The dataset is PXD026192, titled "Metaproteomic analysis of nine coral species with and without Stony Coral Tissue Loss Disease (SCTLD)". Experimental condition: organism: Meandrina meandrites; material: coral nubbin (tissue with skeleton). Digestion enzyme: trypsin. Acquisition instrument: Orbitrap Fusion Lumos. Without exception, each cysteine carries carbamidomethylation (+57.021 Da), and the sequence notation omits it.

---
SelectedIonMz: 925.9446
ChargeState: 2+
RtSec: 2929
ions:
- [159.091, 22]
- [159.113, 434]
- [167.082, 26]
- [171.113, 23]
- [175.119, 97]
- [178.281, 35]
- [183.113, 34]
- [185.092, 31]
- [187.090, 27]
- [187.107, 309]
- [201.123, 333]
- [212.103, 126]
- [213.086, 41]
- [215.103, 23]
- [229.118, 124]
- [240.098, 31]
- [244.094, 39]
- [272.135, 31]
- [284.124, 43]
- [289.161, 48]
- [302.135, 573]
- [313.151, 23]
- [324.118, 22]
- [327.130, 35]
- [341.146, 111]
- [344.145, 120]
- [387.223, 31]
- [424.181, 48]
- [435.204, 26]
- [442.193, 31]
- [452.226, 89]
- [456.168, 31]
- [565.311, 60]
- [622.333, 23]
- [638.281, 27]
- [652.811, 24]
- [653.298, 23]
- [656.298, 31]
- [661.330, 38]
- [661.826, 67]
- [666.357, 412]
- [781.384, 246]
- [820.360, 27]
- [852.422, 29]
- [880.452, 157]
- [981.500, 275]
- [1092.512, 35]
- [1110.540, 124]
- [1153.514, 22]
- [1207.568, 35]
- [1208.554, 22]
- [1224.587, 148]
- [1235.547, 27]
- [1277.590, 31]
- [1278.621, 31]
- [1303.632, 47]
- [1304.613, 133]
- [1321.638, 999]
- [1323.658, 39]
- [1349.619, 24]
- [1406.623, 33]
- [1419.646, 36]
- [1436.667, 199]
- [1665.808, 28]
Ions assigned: no assignments
Candidate sequences: no reliable match